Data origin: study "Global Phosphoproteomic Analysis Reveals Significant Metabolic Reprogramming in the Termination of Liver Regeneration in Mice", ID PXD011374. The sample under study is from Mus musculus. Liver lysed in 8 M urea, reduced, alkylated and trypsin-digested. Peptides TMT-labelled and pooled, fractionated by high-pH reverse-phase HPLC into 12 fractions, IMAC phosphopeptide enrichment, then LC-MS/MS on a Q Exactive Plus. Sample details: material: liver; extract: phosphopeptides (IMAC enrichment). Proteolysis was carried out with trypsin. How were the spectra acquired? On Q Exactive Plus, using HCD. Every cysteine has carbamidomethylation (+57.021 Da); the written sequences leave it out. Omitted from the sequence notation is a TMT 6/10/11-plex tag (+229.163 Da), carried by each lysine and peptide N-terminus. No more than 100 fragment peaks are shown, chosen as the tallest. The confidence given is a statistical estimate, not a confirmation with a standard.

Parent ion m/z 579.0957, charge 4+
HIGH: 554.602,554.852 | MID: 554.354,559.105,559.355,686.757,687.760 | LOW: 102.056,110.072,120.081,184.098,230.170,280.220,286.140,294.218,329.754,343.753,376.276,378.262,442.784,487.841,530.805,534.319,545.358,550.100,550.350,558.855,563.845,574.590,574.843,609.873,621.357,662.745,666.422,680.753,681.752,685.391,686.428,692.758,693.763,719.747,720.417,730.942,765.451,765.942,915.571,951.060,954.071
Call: KVS[Phospho]EIEDQLKK
Confidence in the match: firm, 99%
Modifications: phosphorylation on S3
Chemical formula: C89[13C]16H182N19[15N]4O31P
Precursor mass error: +0.4 ppm
Share of listed intensity explained: 62%
Bonds covered: 8 of 10
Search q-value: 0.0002
Species: Mus musculus
Stretches of unproven order: Q8-K10
Marked peaks: 102.056 (E immonium) | 230.170 (whole tag) | 294.218 (b(1)++) | 343.753 (b(2)++) | 376.276 (y(1)) | 378.262 (b(3)-H3PO4++) | 442.784 (b(4)-H3PO4++) | 487.841 (y(4)++) | 545.358 (y(5)++) | 554.602 (parent-H3PO4++++) | 554.852 (parent-H3PO4++++ iso1) | 563.845 (b(6)-H3PO4++) | 574.590 (parent-H2O++++) | 574.843 (parent-NH3++++) | 609.873 (y(6)++) | 621.357 (b(7)-H3PO4++) | 666.422 (y(7)++) | 685.391 (b(8)-H3PO4++) | 730.942 (y(8)++) | 765.451 (y(9)-H3PO4++)